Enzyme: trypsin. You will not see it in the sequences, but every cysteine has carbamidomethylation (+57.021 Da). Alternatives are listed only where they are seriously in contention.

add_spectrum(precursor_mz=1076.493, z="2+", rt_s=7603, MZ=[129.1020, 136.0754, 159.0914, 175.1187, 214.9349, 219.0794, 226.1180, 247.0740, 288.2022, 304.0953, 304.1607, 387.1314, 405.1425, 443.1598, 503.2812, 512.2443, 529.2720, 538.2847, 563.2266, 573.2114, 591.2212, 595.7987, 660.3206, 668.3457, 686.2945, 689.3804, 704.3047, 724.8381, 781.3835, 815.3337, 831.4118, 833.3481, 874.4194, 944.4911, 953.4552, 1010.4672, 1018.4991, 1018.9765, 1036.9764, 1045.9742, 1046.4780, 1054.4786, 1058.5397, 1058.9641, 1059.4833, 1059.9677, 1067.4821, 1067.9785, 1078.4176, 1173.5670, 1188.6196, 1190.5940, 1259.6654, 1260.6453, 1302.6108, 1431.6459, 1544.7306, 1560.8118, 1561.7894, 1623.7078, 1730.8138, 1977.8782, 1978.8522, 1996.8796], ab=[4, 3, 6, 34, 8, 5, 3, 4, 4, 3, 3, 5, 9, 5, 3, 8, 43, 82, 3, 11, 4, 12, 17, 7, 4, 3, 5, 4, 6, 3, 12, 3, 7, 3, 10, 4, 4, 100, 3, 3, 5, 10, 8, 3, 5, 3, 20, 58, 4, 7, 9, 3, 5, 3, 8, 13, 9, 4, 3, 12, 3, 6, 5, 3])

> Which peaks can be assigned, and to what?
imm(Y) (136.0754); imm(W) (159.0914); y1 (175.1187); a2 (219.0794); int PQ (226.1180); b2 (247.0740); b3 (304.0953); y2 (304.1607); b4-H2O (387.1314); b4 (405.1425); y4-NH3 (512.2443); y4 (529.2720); y8²⁺ (538.2847); a5 (563.2266); b5-H2O (573.2114); b5 (591.2212); y9²⁺ (595.7987); y10²⁺ (660.3206); y5-NH3 (668.3457); b6-H2O (686.2945); b6 (704.3047); y11²⁺ (724.8381); y12²⁺ (781.3835); b7-H2O (815.3337); y6-NH3 (831.4118); b7 (833.3481); y13²⁺ (874.4194); y7-NH3 (944.4911); y15²⁺ (953.4552); y16-NH3²⁺ (1010.4672); y16²⁺ (1018.9765); y8-NH3 (1058.5397); parent-H2O²⁺ (1067.4821); parent-NH3²⁺ (1067.9785); y9-NH3 (1173.5670); y9 (1190.5940); y10-NH3 (1302.6108); y11-NH3 (1431.6459); y12-NH3 (1544.7306); b13 (1623.7078); y13-NH3 (1730.8138)

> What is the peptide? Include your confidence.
{"DMGTWLEEDNIYRPQER": "near certain, 99%"}

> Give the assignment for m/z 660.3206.
Identity of m/z 660.3206: y10²⁺ - the last 10 residues (EDNIYRPQER), charge 2+.

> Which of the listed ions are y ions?
y1, y2, y4, y8, y9, y10, y11, y12, y13, y15 and y16.